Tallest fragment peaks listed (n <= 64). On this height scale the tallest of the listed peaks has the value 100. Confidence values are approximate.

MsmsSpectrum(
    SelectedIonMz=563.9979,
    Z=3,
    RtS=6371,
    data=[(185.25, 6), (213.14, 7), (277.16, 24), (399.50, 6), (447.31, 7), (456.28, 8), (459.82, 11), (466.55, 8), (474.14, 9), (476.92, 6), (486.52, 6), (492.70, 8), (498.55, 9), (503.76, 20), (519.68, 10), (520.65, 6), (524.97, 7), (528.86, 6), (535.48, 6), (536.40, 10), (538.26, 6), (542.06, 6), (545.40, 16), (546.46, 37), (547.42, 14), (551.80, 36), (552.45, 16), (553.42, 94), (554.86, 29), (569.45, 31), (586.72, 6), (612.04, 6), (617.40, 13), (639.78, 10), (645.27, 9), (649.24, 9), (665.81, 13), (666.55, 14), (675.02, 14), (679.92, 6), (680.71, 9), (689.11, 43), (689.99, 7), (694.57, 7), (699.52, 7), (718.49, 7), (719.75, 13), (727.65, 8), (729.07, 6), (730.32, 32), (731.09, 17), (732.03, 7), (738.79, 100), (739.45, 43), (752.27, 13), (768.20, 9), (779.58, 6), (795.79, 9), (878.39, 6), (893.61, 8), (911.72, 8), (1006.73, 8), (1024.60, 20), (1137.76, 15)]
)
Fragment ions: 399.50 = y(3), 553.42 = y(5), 277.16 = y(5)(2+), 666.55 = y(6), 779.58 = y(7), 519.68 = y(10)(2+), 689.11 = y(13)(2+), 739.45 = y(14)(2+), 213.14 = b(2), 911.72 = b(9), 1024.60 = b(10), 1137.76 = b(11), 569.45 = b(11)(2+), 535.48 = y(5)-18, 536.40 = y(5)-17, 893.61 = b(9)-18, 447.31 = b(9)-18(2+), 1006.73 = b(10)-18
Proposed peptide: VITPELNGSILPGITR(+10)
Assignment confidence: firm, 99%
Theoretical neutral mass: 1688.9700 Da
Precursor error: +1.1 ppm
Share of listed intensity explained: 37%
Backbone bonds with an ion: 7 of 15
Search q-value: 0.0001
Source protein: Probable branched-chain-amino-acid aminotransferase (ilvE, P63512)
Residues: 246-261
Taxon: Staphylococcus aureus
Observed mass: 1688.972 Da
Residues whose order the peaks leave open: V1-I2, P4-L6, N7-S9, P12-G13, I14-R16

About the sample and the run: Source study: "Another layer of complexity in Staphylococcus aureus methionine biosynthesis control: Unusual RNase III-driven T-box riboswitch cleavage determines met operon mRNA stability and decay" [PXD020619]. Sample organism: Staphylococcus aureus subsp. aureus str. Newman. Digestion protease: trypsin. Fragmentation: CID. Low-resolution MS/MS; allow 0.5 m/z on fragment masses.